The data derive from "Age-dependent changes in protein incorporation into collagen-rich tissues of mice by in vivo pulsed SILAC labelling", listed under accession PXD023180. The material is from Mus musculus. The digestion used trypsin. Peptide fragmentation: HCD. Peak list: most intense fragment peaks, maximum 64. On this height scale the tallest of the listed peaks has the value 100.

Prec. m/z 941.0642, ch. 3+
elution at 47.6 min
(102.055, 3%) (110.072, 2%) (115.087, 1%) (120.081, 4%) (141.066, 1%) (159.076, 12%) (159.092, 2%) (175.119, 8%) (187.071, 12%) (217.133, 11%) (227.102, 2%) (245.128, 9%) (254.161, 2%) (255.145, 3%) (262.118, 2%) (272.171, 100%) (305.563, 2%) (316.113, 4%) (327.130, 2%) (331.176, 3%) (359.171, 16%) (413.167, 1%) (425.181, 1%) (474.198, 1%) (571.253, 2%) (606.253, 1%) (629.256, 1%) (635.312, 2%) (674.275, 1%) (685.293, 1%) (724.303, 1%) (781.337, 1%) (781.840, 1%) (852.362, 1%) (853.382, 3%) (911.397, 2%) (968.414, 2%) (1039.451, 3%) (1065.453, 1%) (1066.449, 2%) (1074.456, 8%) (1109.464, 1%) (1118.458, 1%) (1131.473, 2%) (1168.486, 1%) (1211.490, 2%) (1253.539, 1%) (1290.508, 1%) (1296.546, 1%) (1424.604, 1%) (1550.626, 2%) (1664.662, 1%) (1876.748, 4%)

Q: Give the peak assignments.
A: y1+ +R at 175.119, y2+ +P at 272.171, y5+ +TFD at 635.312, y7+ +SM at 853.382, y9+ +GE at 1039.451, y10+ +E at 1168.486, y11+ +Q at 1296.546, y12+ +Q at 1424.604, y13++ +H at 781.337, y15++ +PY at 911.397, y16++ +N at 968.414, y18++ +PD at 1074.456, y19++ +N at 1131.473, y21++ +PF at 1253.539, b2+ +DA at 187.071, b3+ +E at 316.113, b4+ +P at 413.167, b6+ +FN at 674.275, y2-H2O+ at 254.161, y2-NH3+ at 255.145, y18-H2O++ at 1065.453, a2+ at 159.076, int. PF-CO at 217.133, int. EP at 227.102, int. PF at 245.128, int. FN at 262.118, int. NPD at 327.130, int. PFN at 359.171, int. FNPD at 474.198, int. PFNPD at 571.253, int. PFNPDN at 685.293, int. PDNPYH at 724.303, imm E at 102.055, imm H at 110.072, imm F at 120.081, y13++ iso1 at 781.840

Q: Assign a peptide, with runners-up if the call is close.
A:
- DAEPFNPDNPYHQQEGESMTFDPR: 99%

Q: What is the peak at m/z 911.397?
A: Peak m/z 911.397 -> y15++: the last 15 residues (PYHQQEGESMTFDPR), charge 2+.

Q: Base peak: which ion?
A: m/z 272.171 is assigned as y2+, that is, the last 2 residues (PR), charge 1+.

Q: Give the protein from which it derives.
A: Leukocyte cell-derived chemotaxin 1 (Cnmd, Q9Z1F6), residues 252 to 275.

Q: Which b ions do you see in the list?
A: b2, b3, b4 and b6.